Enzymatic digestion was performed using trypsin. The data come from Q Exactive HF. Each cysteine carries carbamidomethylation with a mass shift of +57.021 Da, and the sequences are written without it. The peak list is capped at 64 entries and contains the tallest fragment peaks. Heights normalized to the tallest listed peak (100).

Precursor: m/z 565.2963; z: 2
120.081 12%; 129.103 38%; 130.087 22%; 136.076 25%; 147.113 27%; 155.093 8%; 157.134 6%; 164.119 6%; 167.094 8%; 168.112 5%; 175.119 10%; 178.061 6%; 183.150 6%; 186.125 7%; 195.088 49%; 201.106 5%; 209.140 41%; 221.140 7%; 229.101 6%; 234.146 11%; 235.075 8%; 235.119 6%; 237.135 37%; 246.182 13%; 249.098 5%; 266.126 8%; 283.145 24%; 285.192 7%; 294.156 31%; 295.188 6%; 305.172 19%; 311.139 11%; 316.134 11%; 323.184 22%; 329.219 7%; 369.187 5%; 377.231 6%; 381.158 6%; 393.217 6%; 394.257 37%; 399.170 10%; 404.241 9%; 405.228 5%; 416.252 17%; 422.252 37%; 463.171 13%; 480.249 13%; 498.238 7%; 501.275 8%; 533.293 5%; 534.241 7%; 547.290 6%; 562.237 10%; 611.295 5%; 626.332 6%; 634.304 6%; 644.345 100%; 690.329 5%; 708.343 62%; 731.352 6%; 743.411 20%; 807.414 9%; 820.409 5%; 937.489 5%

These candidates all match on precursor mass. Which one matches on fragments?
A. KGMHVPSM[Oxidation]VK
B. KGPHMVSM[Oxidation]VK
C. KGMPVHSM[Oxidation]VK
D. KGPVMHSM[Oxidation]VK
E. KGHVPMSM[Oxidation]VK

E - KGHVPMSM[Oxidation]VK.

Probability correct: 99%
Peaks accounted for:
129.103  y1-H2O
130.087  y1-NH3
147.113  y1
168.112  b2-H2O
186.125  b2
246.182  y2
294.156  internal GHV
295.188  a3
305.172  b3-H2O
316.134  internal PMS
323.184  b3
329.219  y3-CH4SO
393.217  y3
394.257  a4
404.241  b4-H2O
405.228  b4-NH3
416.252  y4-CH4SO
422.252  b4
463.171  internal PMSM[Oxidation]
480.249  y4
547.290  y5-CH4SO
562.237  internal PMSM[Oxidation]V
611.295  y5
644.345  y6-CH4SO
690.329  y6-H2O
708.343  y6
743.411  y7-CH4SO
807.414  y7
937.489  y9-CH4SO